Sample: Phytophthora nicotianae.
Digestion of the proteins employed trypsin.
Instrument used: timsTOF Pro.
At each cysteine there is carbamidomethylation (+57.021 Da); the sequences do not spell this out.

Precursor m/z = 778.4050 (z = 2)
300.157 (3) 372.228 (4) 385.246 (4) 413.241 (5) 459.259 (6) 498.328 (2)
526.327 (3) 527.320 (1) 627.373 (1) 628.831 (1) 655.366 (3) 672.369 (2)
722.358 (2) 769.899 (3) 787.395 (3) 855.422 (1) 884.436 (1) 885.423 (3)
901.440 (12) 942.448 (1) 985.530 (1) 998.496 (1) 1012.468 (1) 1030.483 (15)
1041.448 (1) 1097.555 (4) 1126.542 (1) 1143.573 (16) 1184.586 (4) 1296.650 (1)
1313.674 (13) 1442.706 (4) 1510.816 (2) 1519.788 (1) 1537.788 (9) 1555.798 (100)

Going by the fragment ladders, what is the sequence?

For the precursor at m/z 778.4050 in charge state 2+, the neutral mass is 1554.795 Da.

Take water plus a proton (19.018) as the start and read the y series from the C-terminus:
y ion 372.228: +353.210 = a gap of unknown composition
y ion 459.259: +87.031 = S
y ion 672.369: +213.110 = a gap consistent with G + R, or N + V
y ion 787.395: +115.026 = D
y ion 901.440: +114.045 = N
y ion 1030.483: +129.043 = E
y ion 1143.573: +113.090 = L/I
y ion 1313.674: +170.101 = a gap consistent with A + V, or G + L/I
y ion 1442.706: +129.032 = E
Last y ion to whole peptide (MH+): 113.10 = L/I

b series, N-terminal residue first, counted from a proton (1.007):
b ion 300.157: +299.150 = a gap consistent with L/I + W
b ion 413.241: +113.084 = L/I
b ion 526.327: +113.086 = L/I
b ion 655.366: +129.039 = E
b ion 884.436: +229.070 = a gap consistent with D + N
b ion 998.496: +114.060 = N
b ion 1097.555: +99.059 = V
b ion 1184.586: +87.031 = S
Interval from the last b ion to the full peptide (MH+ less H2O): 353.21 = a gap of unknown composition

From b 300.157, y 1313.674 and the neutral mass: 57.02 = G

That gives LEGLLENDNVS[353.210]; these steps do not settle the rest. L is written for L/I.

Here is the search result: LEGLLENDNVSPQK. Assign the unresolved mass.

The gap of 353.210 is PQK, calculated 353.206.
Peptide mass: 1554.789 Da (calculated).

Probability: 99%
Marked peaks: 372.228 y3; 459.259 y4; 672.369 y6; 787.395 y7; 901.440 y8; 1030.483 y9; 1143.573 y10; 628.831 y11++; 1313.674 y12; 1442.706 y13; 300.157 b3; 413.241 b4; 526.327 b5; 655.366 b6; 884.436 b8; 998.496 b9; 1097.555 b10; 1184.586 b11; 1012.468 y9-H2O; 1126.542 y10-NH3; 1296.650 y12-NH3; 385.246 a4; 498.328 a5; 627.373 a6; 769.899 parent-NH3++; 1555.798 parent